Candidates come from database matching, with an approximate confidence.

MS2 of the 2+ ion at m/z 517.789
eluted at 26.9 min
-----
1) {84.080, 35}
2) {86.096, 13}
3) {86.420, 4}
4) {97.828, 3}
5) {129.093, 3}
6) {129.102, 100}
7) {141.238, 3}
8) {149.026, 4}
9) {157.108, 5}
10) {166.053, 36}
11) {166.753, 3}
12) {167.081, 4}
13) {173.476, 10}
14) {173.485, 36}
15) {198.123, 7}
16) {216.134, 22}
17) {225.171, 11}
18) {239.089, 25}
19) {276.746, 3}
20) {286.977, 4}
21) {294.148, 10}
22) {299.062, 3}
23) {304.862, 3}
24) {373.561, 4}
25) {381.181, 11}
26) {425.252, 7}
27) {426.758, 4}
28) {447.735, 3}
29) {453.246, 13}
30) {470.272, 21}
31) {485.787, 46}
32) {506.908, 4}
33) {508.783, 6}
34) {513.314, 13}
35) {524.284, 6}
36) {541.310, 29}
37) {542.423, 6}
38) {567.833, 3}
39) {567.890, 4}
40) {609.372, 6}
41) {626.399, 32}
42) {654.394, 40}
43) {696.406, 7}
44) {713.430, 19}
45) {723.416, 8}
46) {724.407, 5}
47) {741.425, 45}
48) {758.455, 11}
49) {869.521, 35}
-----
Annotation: y1 +M(ox) at 166.053, y2 +K at 294.148, y3 +S at 381.181, b4 at 470.272, b5 +A at 541.310, b6 +L at 654.394, b7 +S at 741.425, b8 +K at 869.521, b4-NH3 at 453.246, b5-NH3 at 524.284, b7-H2O at 723.416, a5 at 513.314, a6 at 626.399, a7 at 713.430, prec-CH4SO++ at 485.787, prec-H2O++ at 508.783, imm. K-NH3 at 84.080, imm. L/I at 86.096
ID: RIAEALSKM(ox) - confident, 99%
Monoisotopic mass: 1033.5590 Da; Cleavages seen: 5 of 8; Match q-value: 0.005; Protein match: DNA replication licensing factor MCM5 (MCM5, P33992); Protein positions: 618-626; Stretches of unproven order: R1-E4

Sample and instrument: Species: Homo sapiens. Recorded for this sample: run type: fraction series; strain: SK-N-MC expressing HLA-A*02:01; material: cells; health: Ewing sarcoma; treatment: interferon gamma; dose: 100 IU/mL; time: 24 h; extract: HLA class I peptides (bb7.2 immunoprecipitation); fraction: 7. Which protease was used? None; the peptides were measured undigested. The fragmentation method was HCD, and the measurements were made on Orbitrap Fusion.